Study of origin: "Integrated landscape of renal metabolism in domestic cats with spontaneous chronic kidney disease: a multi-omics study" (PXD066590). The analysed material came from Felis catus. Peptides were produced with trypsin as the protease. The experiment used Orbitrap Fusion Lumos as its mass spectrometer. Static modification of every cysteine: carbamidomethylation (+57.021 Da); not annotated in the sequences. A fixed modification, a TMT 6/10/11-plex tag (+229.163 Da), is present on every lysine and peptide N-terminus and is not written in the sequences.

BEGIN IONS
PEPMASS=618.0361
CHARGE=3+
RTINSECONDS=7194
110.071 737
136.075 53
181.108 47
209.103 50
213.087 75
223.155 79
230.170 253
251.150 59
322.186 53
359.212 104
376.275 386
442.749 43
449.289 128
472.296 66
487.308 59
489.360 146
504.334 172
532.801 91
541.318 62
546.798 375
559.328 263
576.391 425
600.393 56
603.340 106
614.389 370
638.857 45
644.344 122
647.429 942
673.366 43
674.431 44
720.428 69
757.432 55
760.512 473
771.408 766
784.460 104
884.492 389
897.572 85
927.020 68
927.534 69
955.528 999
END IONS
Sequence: ELSPDIAHLASLK
Conf.: secure, 99%
Runners-up: nothing close
PTMs: only the fixed ones
Mass error: -0.4 ppm
Protein's organism: Felis catus
Peak assignments: {"110.071": "imm(H)", "181.108": "int AH-28", "209.103": "int AH", "213.087": "int PD", "223.155": "int HL-28", "230.170": "cleaved tag", "251.150": "int HL", "322.186": "int IAH", "359.212": "b1", "376.275": "y1", "449.289": "y6^2+", "472.296": "b2", "489.360": "y2", "541.318": "b3-18", "546.798": "b8^2+", "559.328": "b3", "576.391": "y3", "603.340": "b9^2+", "638.857": "b10^2+", "647.429": "y4", "673.366": "b11-18^2+", "760.512": "y5", "771.408": "b5", "884.492": "b6", "897.572": "y6", "927.534": "a7", "955.528": "b7"}